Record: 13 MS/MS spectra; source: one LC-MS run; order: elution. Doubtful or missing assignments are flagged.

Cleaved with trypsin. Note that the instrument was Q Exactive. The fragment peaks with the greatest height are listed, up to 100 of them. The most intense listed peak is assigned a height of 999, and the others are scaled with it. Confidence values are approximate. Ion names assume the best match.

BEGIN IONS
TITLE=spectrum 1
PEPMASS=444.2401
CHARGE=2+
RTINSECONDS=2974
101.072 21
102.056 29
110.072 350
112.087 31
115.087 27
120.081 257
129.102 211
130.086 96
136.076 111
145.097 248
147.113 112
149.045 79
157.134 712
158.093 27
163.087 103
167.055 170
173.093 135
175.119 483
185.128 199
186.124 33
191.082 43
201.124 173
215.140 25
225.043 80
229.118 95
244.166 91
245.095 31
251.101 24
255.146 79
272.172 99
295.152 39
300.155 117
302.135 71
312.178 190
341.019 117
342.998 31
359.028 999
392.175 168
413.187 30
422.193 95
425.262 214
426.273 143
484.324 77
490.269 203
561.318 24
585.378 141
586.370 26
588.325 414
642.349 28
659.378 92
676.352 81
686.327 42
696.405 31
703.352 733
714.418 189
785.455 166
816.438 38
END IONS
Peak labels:
- y1, 175.119
- y2, 312.178
- y3, 425.262
- y4, 588.325
- y5, 703.352
- y6, 816.438
- b2, 185.128
- b3, 300.155
- y1-NH3, 158.093
- y2-NH3, 295.152
- y5-NH3, 686.327
- a2, 157.134
- LD-CO internal, 201.124
- LD internal, 229.118
- imm H, 110.072
- imm R-NH3, 112.087
- imm Y, 136.076
Putative peptide: ALDYLHR
Probability correct: 0.90
Other possibilities: AIDYLHR (0.05)

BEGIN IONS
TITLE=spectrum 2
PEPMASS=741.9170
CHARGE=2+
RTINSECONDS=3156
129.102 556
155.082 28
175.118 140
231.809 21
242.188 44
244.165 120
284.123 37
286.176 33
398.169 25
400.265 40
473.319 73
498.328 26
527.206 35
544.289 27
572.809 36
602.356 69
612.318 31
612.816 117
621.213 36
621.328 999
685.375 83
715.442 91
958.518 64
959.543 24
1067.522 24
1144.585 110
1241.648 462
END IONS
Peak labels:
- y1, 175.118
- y4, 473.319
- y5, 602.356
- y6, 715.442
- y8, 958.518
- y9^2, 544.289
- y10, 1144.585
- y10^2, 572.809
- y11, 1241.648
- y11^2, 621.328
- y12^2, 685.375
- b2, 242.188
- b10, 1067.522
- y11-H2O^2, 612.318
- y11-NH3^2, 612.816
- PG internal, 155.082
- PGE internal, 284.123
- PGEN internal, 398.169
- PGENE internal, 527.206
Putative peptide: LKPGENEIEGLKR
Probability correct: 0.99
Other possibilities: none

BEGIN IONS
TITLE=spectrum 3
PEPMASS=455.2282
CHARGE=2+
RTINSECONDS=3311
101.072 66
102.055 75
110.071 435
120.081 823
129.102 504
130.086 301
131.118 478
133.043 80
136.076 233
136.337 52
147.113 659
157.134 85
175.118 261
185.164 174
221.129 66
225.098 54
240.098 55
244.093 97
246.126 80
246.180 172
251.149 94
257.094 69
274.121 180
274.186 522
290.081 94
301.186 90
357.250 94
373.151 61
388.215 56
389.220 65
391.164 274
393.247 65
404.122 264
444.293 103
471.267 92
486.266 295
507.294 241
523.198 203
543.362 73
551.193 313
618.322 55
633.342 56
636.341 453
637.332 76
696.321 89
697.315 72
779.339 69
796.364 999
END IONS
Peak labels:
- y1, 147.113
- y2, 246.180
- y3, 393.247
- y4, 507.294
- y5, 636.341
- y6, 796.364
- b2, 274.121
- y1-H2O, 129.102
- y1-NH3, 130.086
- y5-H2O, 618.322
- y6-NH3, 779.339
- a2, 246.126
- EN internal, 244.093
- C[+57.0215]E internal, 290.081
- C[+57.0215]EN internal, 404.122
- C[+57.0215]ENF internal, 551.193
- imm E, 102.055
- imm F, 120.081
- imm C(cam), 133.043
Putative peptide: LC[+57.0215]ENFVK
Probability correct: 0.98
Other possibilities: none

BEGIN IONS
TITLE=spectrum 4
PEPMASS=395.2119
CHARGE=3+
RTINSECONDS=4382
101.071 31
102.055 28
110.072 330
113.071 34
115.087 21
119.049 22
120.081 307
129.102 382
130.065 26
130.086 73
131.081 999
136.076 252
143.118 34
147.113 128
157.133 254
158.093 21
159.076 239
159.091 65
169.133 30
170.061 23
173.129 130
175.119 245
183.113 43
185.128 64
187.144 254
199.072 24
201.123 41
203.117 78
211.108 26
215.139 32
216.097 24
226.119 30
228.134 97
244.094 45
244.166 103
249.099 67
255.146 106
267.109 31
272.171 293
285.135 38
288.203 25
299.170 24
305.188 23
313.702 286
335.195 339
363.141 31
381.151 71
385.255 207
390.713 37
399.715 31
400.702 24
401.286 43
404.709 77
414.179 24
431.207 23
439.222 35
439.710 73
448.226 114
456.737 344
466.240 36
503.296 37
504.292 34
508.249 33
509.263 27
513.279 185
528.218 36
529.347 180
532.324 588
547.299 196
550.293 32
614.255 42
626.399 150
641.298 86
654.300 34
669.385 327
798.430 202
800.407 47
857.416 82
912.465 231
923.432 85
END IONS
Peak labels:
- y1, 175.119
- y2, 272.171
- y3, 385.255
- y4, 532.324
- y5, 669.385
- y5^2, 335.195
- y6, 798.430
- y6^2, 399.715
- y8^2, 513.279
- b2, 159.076
- b8, 912.465
- y1-NH3, 158.093
- y2-NH3, 255.146
- y6-H2O^2, 390.713
- a2, 131.081
- a3, 244.166
- AI-CO internal, 157.133
- AI internal, 185.128
- NE-CO internal, 216.097
- IN internal, 228.134
- NE internal, 244.094
- EH-H2O internal, 249.099
- EH internal, 267.109
- HF internal, 285.135
- AIN internal, 299.170
- NEH-H2O internal, 363.141
- NEH internal, 381.151
- EHF internal, 414.179
- NEHF internal, 528.218
- imm E, 102.055
- imm H, 110.072
- imm F, 120.081
Putative peptide: SAINEHFLPR
Probability correct: 0.99
Other possibilities: none

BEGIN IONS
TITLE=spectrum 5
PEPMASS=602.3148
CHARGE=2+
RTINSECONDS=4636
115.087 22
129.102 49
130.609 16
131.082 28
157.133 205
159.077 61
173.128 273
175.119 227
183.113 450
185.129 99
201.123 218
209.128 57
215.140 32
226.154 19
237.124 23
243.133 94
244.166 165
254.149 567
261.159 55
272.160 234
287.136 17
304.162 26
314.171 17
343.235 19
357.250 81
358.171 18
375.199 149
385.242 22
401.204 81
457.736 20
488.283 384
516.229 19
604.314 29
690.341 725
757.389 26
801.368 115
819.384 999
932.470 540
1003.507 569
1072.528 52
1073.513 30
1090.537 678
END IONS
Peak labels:
- y1, 175.119
- y2, 304.162
- y3, 375.199
- y4, 488.283
- y6, 690.341
- y7, 819.384
- y8, 932.470
- y9, 1003.507
- y10, 1090.537
- b2, 201.123
- b3, 272.160
- b4, 385.242
- y2-NH3, 287.136
- y3-NH3, 358.171
- y7-H2O, 801.368
- y8-H2O^2, 457.736
- y10-H2O, 1072.528
- y10-NH3, 1073.513
- b2-H2O, 183.113
- b3-H2O, 254.149
- a2, 173.128
- a3, 244.166
- a4, 357.250
- SA-CO internal, 131.082
- AL-CO internal, 157.133
- SA internal, 159.077
- AL internal, 185.129
- LE-CO internal, 215.140
- LE internal, 243.133
- ALE internal, 314.171
- SALE internal, 401.204
Putative peptide: ISALESDIAER
Probability correct: 0.99
Other possibilities: none

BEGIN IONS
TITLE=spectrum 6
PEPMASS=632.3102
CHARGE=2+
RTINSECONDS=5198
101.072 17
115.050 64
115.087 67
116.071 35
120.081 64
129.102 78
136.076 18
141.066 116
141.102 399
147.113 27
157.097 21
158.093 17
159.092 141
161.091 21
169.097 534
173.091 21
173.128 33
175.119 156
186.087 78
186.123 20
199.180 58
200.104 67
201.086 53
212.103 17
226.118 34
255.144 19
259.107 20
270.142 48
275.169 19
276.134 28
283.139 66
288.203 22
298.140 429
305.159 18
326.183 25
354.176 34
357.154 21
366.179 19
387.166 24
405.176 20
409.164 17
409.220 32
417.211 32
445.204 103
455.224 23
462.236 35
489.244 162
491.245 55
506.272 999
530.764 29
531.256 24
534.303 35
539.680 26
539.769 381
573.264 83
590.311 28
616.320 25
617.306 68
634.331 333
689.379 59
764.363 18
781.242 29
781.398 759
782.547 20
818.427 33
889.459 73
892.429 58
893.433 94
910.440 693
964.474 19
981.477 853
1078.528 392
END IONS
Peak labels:
- y1, 175.119
- y3, 409.220
- y4, 506.272
- y5, 634.331
- y6, 781.398
- y7, 910.440
- y8, 981.477
- y8^2, 491.245
- y9, 1078.528
- y9^2, 539.769
- b2, 115.050
- b3, 186.087
- b4, 283.139
- b5, 354.176
- y2-NH3, 305.159
- y4-NH3, 489.244
- y5-H2O, 616.320
- y5-NH3, 617.306
- y7-H2O, 892.429
- y9-H2O^2, 530.764
- y9-NH3^2, 531.256
- a3, 158.093
- a4, 255.144
- a5, 326.183
- AP-CO internal, 141.102
- AP internal, 169.097
- AE-CO internal, 173.091
- AE internal, 201.086
- QP internal, 226.118
- FQ internal, 276.134
- PAE internal, 298.140
- EFQ-H2O internal, 387.166
- EFQ internal, 405.176
- PAEFQ internal, 573.264
- imm Q, 101.072
- imm F, 120.081
Putative peptide: GGAPAEFQPSFR
Probability correct: 0.99
Other possibilities: none

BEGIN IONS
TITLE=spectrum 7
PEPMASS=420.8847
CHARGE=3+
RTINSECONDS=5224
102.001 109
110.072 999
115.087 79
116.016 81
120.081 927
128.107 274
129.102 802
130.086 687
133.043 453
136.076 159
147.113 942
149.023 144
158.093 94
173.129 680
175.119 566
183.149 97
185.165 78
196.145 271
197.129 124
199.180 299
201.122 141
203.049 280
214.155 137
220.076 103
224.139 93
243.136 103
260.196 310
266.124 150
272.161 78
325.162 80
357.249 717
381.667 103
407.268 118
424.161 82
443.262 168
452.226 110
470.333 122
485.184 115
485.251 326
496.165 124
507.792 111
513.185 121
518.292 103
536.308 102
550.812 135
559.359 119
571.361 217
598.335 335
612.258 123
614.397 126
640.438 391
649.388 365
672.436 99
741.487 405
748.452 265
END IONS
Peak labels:
- y1, 147.113
- y2, 260.196
- y3, 407.268
- y4, 536.308
- y5, 649.388
- y6, 748.452
- y7^2, 443.262
- y10^2, 550.812
- b5, 513.185
- b6, 612.258
- y1-H2O, 129.102
- y1-NH3, 130.086
- y4-H2O, 518.292
- a1, 133.043
- a2, 220.076
- LE internal, 243.136
- GAH internal, 266.124
- imm H, 110.072
- imm F, 120.081
Putative peptide: C[+57.0215]SGAHVLEFLK
Probability correct: 0.50
Other possibilities: C[+57.0215]SGAHVIEFLK (0.50)

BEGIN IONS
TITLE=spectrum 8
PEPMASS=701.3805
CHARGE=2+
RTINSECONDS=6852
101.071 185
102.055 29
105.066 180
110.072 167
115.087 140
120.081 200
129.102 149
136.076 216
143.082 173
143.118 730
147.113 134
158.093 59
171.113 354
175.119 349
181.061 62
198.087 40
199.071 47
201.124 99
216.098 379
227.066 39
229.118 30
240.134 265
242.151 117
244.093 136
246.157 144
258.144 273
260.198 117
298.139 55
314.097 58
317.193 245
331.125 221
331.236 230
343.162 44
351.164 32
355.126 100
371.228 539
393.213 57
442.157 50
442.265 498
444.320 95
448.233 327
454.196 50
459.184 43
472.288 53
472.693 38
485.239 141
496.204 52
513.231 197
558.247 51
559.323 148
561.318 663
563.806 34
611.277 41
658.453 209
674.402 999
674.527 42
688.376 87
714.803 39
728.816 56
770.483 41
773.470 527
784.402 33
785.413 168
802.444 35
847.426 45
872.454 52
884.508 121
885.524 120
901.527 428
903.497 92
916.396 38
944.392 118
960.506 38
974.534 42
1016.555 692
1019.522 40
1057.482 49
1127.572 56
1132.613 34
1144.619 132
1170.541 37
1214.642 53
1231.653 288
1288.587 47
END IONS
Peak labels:
- y1, 175.119
- y2, 246.157
- y3, 317.193
- y4, 448.233
- y5, 561.318
- y6, 674.402
- y7, 773.470
- y8, 901.527
- y9, 1016.555
- y10, 1144.619
- b3, 258.144
- y1-NH3, 158.093
- y8-NH3, 884.508
- y10-H2O^2, 563.806
- b3-H2O, 240.134
- b6-H2O, 611.277
- a2, 129.102
- AA-CO internal, 115.087
- AA internal, 143.082
- VT internal, 201.124
- QD-CO internal, 216.098
- QD internal, 244.093
- DQV internal, 343.162
- imm Q, 101.071
Putative peptide: GVTQDQVILMAAR
Probability correct: 0.99
Other possibilities: none

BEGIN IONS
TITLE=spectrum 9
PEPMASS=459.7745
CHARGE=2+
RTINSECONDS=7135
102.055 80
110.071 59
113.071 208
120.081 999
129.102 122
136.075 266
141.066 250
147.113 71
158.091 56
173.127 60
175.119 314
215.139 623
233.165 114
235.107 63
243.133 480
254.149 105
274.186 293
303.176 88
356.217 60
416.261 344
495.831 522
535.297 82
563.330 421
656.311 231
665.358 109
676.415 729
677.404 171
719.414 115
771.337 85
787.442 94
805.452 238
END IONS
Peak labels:
- y1, 175.119
- y3, 303.176
- y4, 416.261
- y5, 563.330
- y6, 676.415
- y7, 805.452
- b2, 243.133
- b3, 356.217
- y1-NH3, 158.091
- y7-H2O, 787.442
- a2, 215.139
- imm E, 102.055
- imm F, 120.081
Putative peptide: LELFLAGR
Probability correct: 0.99
Other possibilities: none

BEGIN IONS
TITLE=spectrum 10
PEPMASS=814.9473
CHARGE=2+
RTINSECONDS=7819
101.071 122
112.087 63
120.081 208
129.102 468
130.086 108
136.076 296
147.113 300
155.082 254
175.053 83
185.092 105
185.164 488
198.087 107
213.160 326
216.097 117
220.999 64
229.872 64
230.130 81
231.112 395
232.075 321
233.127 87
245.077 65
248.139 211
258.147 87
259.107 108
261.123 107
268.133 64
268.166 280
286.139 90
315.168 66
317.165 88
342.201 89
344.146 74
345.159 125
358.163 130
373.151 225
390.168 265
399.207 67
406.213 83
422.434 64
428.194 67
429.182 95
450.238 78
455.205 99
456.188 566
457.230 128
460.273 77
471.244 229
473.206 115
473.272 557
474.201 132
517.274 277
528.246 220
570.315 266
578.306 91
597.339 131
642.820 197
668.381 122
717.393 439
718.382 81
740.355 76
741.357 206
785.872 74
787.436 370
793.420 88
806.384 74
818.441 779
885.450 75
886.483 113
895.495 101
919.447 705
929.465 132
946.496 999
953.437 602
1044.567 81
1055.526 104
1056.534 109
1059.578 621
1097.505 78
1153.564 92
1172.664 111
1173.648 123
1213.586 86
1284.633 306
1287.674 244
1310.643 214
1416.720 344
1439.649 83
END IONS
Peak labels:
- y5, 517.274
- y7, 717.393
- y8, 818.441
- y9, 946.496
- y10, 1059.578
- y11, 1172.664
- y12, 1287.674
- y13, 1416.720
- b2, 213.160
- b3, 342.201
- b4, 457.230
- b5, 570.315
- y9-NH3, 929.465
- a2, 185.164
- VED internal, 344.146
- EDL internal, 358.163
- EDLL internal, 471.244
- imm Q, 101.071
- imm R-NH3, 112.087
Putative peptide: LVEDLLQTSISTGPR
Probability correct: 0.99
Other possibilities: none
Probably mixed in: QFNTIPGLMEGTAKPDYATC[+57.0215]VK, 3+, precursor 814.40. Ions: y1 147.113, y3 406.213, y6 741.357, y8 953.437, y12 1310.643

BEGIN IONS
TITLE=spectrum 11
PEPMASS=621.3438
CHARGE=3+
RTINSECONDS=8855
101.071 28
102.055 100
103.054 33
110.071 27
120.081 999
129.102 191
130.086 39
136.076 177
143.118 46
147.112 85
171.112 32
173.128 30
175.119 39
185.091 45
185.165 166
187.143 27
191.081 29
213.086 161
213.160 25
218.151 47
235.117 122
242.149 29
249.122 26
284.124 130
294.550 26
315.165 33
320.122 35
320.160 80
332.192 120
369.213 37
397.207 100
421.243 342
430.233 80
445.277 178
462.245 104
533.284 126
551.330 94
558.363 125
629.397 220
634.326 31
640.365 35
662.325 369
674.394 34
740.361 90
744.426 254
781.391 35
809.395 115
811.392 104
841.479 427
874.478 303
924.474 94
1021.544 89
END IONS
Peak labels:
- y1, 147.112
- y2, 218.151
- y3, 332.192
- y4, 445.277
- y7, 744.426
- y8, 841.479
- y8^2, 421.243
- b2, 213.160
- b7, 674.394
- b9, 874.478
- b10, 1021.544
- y1-H2O, 129.102
- y1-NH3, 130.086
- y3-NH3, 315.165
- a2, 185.165
- GL-CO internal, 143.118
- GL internal, 171.112
- PH internal, 235.117
- GLA internal, 242.149
- PEAV internal, 397.207
- PHGGL internal, 462.245
- PHGGLA internal, 533.284
- imm E, 102.055
- imm H, 110.071
- imm F, 120.081
Putative peptide: LVPHGGLAEFPEAVLNAK
Probability correct: 0.99
Other possibilities: none

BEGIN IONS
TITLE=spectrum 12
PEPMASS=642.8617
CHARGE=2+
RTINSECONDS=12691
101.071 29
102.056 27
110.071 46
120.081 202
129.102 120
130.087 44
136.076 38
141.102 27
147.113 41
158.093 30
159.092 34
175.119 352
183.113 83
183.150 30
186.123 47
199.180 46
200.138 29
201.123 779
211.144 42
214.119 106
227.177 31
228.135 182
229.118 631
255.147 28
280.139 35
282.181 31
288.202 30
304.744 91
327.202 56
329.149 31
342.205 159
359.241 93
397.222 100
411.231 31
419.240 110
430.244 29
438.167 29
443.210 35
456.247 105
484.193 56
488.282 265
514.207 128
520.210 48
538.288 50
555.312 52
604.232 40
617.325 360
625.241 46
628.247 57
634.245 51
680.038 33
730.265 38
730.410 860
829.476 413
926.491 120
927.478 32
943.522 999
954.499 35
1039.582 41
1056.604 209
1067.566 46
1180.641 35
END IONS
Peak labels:
- y1, 175.119
- y2, 288.202
- y3, 359.241
- y4, 488.282
- y5, 617.325
- y6, 730.410
- y7, 829.476
- y8, 943.522
- y9, 1056.604
- b2, 229.118
- b3, 342.205
- b4, 456.247
- b5, 555.312
- b8, 926.491
- y1-NH3, 158.093
- y9-NH3, 1039.582
- b5-NH3, 538.288
- a2, 201.123
- NV-CO internal, 186.123
- LI-CO internal, 199.180
- IN-CO internal, 200.138
- NV internal, 214.119
- LI internal, 227.177
- IN internal, 228.135
- INV internal, 327.202
- LEEA internal, 443.210
- imm E, 102.056
Putative peptide: DLINVLEEAIR
Probability correct: 0.99
Other possibilities: none

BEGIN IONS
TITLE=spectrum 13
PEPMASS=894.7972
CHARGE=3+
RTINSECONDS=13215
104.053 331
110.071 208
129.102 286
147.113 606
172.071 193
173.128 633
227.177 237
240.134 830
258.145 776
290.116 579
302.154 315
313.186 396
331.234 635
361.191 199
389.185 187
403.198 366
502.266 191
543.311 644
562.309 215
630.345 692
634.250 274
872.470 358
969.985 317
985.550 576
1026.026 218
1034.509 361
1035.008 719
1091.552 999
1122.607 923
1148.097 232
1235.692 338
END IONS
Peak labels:
- y1, 147.113
- y3, 331.234
- y5, 543.311
- y6, 630.345
- y8, 872.470
- y9, 985.550
- y10, 1122.607
- y11, 1235.692
- y17^2, 969.985
- y18^2, 1034.509
- b3, 258.145
- b4, 389.185
- b5, 502.266
- y1-H2O, 129.102
- b3-H2O, 240.134
- a2, 173.128
- a4, 361.191
- LL internal, 227.177
- TGM internal, 290.116
- GML internal, 302.154
- TGML internal, 403.198
- imm M, 104.053
- imm H, 110.071
- y18^2+i, 1035.008
Putative peptide: VTGMLLEMDQTEVLHLIESPDALK
Probability correct: 0.99
Other possibilities: none